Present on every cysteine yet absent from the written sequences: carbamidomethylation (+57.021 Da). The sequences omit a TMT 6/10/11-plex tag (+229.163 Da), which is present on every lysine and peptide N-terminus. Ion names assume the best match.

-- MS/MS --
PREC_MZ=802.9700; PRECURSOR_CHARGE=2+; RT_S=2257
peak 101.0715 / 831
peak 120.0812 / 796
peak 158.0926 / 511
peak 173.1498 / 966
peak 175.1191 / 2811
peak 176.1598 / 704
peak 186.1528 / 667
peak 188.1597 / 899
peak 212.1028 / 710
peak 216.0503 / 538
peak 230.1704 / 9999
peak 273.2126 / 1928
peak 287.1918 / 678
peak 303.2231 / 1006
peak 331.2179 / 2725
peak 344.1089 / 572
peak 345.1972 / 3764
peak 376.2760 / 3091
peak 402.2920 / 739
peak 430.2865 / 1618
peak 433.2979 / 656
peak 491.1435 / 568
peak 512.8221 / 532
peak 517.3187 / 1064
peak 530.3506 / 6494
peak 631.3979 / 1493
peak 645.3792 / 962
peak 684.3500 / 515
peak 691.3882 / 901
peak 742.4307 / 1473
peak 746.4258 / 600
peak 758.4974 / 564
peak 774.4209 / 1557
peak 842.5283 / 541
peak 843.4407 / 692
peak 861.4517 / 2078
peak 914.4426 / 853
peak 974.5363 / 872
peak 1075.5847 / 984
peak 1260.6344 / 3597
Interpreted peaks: 101.07 (Q immonium); 230.17 (whole tag); 303.22 (a1); 331.22 (b1); 376.28 (y1); 402.29 (a2); 430.29 (b2); 433.30 (y2); 517.32 (b3); 530.35 (y3); 631.40 (y4); 645.38 (b4); 746.43 (a5); 774.42 (b5); 843.44 (b6-18); 861.45 (b6); 974.54 (b7); 1075.58 (b8)
Peptide call: TVSQESLTPGK
Estimated confidence: confident, 99%
Close rivals: none close
Calculated monoisotopic mass: 1603.9187 Da | Precursor mass error: +4.2 ppm | Matched intensity: 60% | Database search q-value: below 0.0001 | Residues whose order the peaks leave open: none

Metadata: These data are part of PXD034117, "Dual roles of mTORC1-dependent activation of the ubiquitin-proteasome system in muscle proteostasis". Sample from Mus musculus. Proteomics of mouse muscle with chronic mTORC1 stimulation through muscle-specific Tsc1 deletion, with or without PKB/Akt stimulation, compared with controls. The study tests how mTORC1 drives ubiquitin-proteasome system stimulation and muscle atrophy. Peptides were produced with trypsin as the protease. Instrument of acquisition: Q Exactive HF.